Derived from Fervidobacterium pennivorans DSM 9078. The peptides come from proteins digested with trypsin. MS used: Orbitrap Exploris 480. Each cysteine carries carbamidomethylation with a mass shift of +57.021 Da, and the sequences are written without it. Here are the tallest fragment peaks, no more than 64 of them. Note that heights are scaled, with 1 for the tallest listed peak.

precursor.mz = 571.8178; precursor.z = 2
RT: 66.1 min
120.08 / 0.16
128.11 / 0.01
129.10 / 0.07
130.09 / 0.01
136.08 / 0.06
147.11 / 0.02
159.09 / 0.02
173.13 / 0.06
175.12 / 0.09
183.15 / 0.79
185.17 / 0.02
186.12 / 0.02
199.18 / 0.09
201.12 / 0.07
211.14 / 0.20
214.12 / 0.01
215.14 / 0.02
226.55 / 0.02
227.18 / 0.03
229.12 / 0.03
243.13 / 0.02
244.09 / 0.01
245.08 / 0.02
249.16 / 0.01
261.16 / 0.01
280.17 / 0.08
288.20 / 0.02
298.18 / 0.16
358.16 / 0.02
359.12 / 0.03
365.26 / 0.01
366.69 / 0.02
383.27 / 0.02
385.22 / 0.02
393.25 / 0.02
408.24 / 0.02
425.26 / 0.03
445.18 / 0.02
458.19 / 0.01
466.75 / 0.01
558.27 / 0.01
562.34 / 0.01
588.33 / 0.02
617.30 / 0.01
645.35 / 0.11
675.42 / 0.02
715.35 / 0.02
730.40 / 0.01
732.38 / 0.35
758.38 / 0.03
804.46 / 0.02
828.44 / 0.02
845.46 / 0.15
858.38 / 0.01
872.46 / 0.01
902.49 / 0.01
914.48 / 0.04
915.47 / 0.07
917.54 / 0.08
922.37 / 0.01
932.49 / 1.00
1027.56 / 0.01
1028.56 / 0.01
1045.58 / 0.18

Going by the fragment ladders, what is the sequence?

Precursor at m/z 571.8178 and 2+, hence neutral mass 1141.621 Da.

y ions: C-terminus first, starting mass water plus a proton (19.018):
y1 175.12: +156.10 = R
y2 288.20: +113.08 = L/I
y3 425.26: +137.06 = H
y4 588.33: +163.07 = Y
y5 645.35: +57.02 = G
y6 732.38: +87.03 = S
y7 845.46: +113.08 = L/I
y8 932.49: +87.03 = S
y9 1045.58: +113.09 = L/I
From: last y ion; to: whole peptide (MH+); difference: 97.05 = P

b ions in order from the N-terminus, measured from a proton (1.007):
b2 211.14: +210.13 = a gap that fits L/I + P (order open)
b3 298.18: +87.04 = S

The spectrum is assigned to PISISGYHIR, calculated mass 1141.624 Da. The steps do not tell L from I, so the letters chosen there are not shown by the ladders.

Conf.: 0.99
Ion assignments: 932.49 [y8] | 183.15 [a2] | 732.38 [y6] | 211.14 [b2] | 1045.58 [y9] | 298.18 [b3] | 845.46 [y7] | 645.35 [y5] | 175.12 [y1] | 280.17 [b3-H2O] | 915.47 [y8-NH3] | 201.12 [internal-IS] | 173.13 [internal-IS-CO] | 136.08 [Imm-Y] | 914.48 [y8-H2O] | 425.26 [y3] | 408.24 [y3-NH3] | 288.20 [y2] | 715.35 [y6-NH3] | 588.33 [y4] | 393.25 [b4-H2O] | 366.69 [y6++] | 445.18 [internal-SGYH] | 828.44 [y7-NH3] | 466.75 [y8++] | 1028.56 [y9-NH3] | 1027.56 [y9-H2O]